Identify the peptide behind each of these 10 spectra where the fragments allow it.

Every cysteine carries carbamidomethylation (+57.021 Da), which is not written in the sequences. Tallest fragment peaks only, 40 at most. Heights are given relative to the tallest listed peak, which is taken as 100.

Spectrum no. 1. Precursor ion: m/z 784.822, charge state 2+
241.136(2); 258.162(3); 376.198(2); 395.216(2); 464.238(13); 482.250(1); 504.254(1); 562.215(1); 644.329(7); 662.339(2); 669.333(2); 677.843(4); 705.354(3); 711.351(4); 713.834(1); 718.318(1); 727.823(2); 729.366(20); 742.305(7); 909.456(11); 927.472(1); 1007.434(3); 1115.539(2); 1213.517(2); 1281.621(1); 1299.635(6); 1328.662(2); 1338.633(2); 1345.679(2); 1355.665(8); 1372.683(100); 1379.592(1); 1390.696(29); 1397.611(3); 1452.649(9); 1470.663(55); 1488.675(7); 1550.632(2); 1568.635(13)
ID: TRHS(ph)PT(ph)PQQSNR, almost certain
Interpreted peaks: y3 (376.198), b3 (395.216), b4-H3PO4 (464.238), y4 (504.254), b4 (562.215), y6-H2O (711.351), y6 (729.366), b6-H3PO4 (742.305), y8-H3PO4 (909.456), y8 (1007.434), y10-H3PO4 (1213.517), precursor (1568.635)

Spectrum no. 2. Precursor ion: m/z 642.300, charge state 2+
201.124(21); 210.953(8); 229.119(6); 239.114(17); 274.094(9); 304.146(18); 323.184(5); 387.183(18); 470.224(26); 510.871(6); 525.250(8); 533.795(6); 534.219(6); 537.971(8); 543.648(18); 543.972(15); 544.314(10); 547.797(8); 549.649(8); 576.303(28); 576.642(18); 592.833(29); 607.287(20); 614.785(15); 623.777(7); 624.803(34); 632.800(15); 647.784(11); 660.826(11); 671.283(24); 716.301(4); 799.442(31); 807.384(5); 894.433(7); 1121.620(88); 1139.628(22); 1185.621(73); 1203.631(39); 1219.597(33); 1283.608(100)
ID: M(ox)RT(ph)PSNLAAAR, about even
Interpreted peaks: b2 (304.146), b3-H3PO4 (387.183), y8 (799.442)

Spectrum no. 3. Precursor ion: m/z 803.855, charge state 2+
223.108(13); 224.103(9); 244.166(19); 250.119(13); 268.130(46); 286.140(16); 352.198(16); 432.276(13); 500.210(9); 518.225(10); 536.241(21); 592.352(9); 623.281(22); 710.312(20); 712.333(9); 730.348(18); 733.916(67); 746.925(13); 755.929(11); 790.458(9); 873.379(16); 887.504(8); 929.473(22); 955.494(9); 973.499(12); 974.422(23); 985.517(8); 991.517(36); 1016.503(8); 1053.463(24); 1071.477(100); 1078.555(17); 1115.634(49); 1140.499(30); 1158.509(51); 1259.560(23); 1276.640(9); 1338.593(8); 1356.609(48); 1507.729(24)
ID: YSPTSPTYSPTT(ph)PK, more likely than not / YSPTSPTYSPT(ph)TPK, less likely
Interpreted peaks (first sequence): a2 (223.108), y2 (244.166), SPT-H2O internal (268.130), SPT internal (286.140), b5-H2O (518.225), b5 (536.241), y5 (623.281), y6 (710.312), y7 (873.379), y9-H3PO4 (973.499), y8 (974.422), y9-H2O (1053.463), y9 (1071.477), y10-H2O (1140.499), y10 (1158.509), y11 (1259.560), y12-H2O (1338.593), y12 (1356.609)

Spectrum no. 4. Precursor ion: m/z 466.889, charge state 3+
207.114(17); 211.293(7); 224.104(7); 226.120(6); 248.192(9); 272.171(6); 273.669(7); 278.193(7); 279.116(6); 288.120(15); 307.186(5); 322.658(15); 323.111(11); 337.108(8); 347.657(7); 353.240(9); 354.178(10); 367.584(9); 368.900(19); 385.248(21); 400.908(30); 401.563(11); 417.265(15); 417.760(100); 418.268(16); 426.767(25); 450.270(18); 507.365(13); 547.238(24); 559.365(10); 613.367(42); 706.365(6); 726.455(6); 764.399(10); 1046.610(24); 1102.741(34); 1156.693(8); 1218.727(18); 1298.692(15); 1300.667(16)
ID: HS(ph)GSSHLPQQLK, less likely / HSGSS(ph)HLPQQLK, less likely / HSGS(ph)SHLPQQLK, less likely
Interpreted peaks (first sequence): b6-H3PO4^2 (288.120), y5^2 (307.186), b6^2 (337.108), y5 (613.367), y6 (726.455)

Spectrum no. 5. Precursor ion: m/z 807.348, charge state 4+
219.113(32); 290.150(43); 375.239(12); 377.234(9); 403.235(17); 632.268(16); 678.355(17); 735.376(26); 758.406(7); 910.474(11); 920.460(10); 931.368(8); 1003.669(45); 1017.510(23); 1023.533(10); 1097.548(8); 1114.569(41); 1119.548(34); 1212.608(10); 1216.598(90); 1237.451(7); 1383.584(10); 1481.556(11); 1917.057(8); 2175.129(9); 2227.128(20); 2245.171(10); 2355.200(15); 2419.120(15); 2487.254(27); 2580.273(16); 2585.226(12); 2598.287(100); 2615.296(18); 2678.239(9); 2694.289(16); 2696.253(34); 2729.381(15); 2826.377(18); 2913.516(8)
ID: RHSVS(ph)EMTSCPEPQGFSDPPGQGPTGTFR, less likely / RHS(ph)VSEMTSCPEPQGFSDPPGQGPTGTFR, less likely / RHSVSEMT(ph)SCPEPQGFSDPPGQGPTGTFR, less likely / RHSVSEMTS(ph)CPEPQGFSDPPGQGPTGTFR, less likely
Interpreted peaks (first sequence): y6 (678.355), y7 (735.376), y9 (920.460), y10 (1017.510), y11-NH3 (1097.548), y11 (1114.569), b10-H2O (1237.451), b12-H3PO4 (1383.584), b12 (1481.556)

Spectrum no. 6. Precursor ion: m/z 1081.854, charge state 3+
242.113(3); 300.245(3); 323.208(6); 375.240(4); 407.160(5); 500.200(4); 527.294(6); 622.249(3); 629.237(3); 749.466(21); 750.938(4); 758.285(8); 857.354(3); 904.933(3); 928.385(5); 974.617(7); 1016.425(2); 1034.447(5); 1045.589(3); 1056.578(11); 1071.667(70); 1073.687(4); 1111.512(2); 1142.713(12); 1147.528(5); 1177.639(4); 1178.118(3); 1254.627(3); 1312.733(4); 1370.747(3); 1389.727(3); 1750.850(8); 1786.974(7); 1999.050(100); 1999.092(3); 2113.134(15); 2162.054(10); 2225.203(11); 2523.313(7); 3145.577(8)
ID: TTGM(ox)SQS(ph)TELLPDATDEEVAPPKPPLPGIR, about even / TTGM(ox)SQST(ph)ELLPDATDEEVAPPKPPLPGIR, less likely
Interpreted peaks (first sequence): b3-H2O (242.113), PPK internal (323.208), y7^2 (375.240), b4 (407.160), PDATD internal (500.200), b6 (622.249), y7 (749.466), y9 (974.617), b10-H3PO4 (1034.447), y20^2 (1056.578), y10 (1071.667), y11 (1142.713), b11-H3PO4 (1147.528), y22^2 (1177.639), y17 (1786.974), y19 (1999.050), y21 (2225.203)

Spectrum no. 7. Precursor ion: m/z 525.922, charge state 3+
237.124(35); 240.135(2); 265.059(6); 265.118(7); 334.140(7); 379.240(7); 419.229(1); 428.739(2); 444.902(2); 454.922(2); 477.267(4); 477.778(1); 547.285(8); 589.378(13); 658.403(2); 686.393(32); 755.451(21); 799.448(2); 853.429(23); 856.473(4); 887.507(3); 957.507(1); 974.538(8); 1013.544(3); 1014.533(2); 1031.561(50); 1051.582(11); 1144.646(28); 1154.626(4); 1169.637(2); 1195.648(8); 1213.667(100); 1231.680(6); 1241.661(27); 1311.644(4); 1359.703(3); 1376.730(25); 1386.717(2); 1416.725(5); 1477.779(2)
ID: TYS(ph)LGSALRPSTSR, highly likely
Interpreted peaks: a2 (237.124), b2 (265.118), b3-H3PO4 (334.140), y5 (547.285), y7-NH3 (799.448), y8 (887.507), y9-NH3 (957.507), y9 (974.538), y10-H2O (1013.544), y10-NH3 (1014.533), y10 (1031.561), y11 (1144.646), y12-H3PO4 (1213.667), y12 (1311.644), y13-H3PO4 (1376.730)

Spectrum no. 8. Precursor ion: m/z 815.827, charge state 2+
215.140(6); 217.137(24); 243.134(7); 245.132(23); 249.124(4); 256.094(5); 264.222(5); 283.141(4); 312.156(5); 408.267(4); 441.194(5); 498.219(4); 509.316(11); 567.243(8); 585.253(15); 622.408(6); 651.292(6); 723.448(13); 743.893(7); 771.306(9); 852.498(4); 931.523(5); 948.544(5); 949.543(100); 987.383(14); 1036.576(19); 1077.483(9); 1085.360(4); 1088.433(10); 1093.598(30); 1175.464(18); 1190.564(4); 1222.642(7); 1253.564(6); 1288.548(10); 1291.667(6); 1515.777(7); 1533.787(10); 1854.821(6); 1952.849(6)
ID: LMLSTSEYS(ph)QS(ph)PK, about even / LMLSTSEY(ph)SQS(ph)PK, less likely / LMLSTSEY(ph)S(ph)QSPK, less likely
Interpreted peaks (first sequence): a2 (217.137), b2 (245.132), y6-H3PO4 (771.306), y8-H3PO4 (987.383), y8 (1085.360), y9-H3PO4 (1088.433), y10-H3PO4 (1175.464), y11-H3PO4 (1288.548)

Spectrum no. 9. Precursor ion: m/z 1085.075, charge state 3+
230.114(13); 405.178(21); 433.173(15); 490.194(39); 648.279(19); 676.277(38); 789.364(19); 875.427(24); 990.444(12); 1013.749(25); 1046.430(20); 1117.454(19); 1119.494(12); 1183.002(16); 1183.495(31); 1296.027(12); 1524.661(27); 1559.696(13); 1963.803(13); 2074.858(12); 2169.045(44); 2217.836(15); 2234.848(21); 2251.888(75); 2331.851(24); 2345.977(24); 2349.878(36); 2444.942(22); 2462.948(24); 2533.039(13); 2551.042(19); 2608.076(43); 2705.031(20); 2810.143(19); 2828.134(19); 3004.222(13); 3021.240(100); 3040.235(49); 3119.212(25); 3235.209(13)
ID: QTGYGWICQECDSSS(ph)S(ph)KEDENEAERK, less likely / QTGYGWICQECDS(ph)S(ph)SSKEDENEAERK, less likely / QTGYGWICQECDSS(ph)S(ph)SKEDENEAERK, less likely / QTGYGWICQECDS(ph)SSS(ph)KEDENEAERK, less likely
Interpreted peaks (first sequence): b2 (230.114), b4-NH3 (433.173), b5-NH3 (490.194), b6-NH3 (676.277), b7-NH3 (789.364), y7 (875.427), y8 (990.444), y9 (1119.494), y19-H3PO4 (2349.878), y20-H3PO4 (2462.948)

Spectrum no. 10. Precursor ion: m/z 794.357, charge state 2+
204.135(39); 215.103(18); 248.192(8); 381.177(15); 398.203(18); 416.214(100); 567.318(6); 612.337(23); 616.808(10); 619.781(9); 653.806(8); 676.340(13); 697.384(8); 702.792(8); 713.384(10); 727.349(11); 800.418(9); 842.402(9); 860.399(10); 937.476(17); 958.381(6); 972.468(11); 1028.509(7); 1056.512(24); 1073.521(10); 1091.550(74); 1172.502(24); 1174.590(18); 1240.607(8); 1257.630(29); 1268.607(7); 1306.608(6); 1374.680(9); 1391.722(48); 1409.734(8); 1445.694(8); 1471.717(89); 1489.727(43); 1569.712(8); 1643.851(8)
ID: DVTT(ph)PGHSTPVPDGK, highly likely
Interpreted peaks: y2 (204.135), b2 (215.103), y4-H2O (398.203), y4 (416.214), y6 (612.337), y7 (713.384), y8 (800.418), y9 (937.476), y11 (1091.550), b11 (1172.502), y12-H3PO4 (1174.590)

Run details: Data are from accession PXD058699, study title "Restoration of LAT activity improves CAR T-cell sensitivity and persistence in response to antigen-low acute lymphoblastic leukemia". Sample origin: Homo sapiens. The sample was digested using trypsin. The measurements were made on Q Exactive HF-X. Note that fragments of known charge are reported as if singly charged.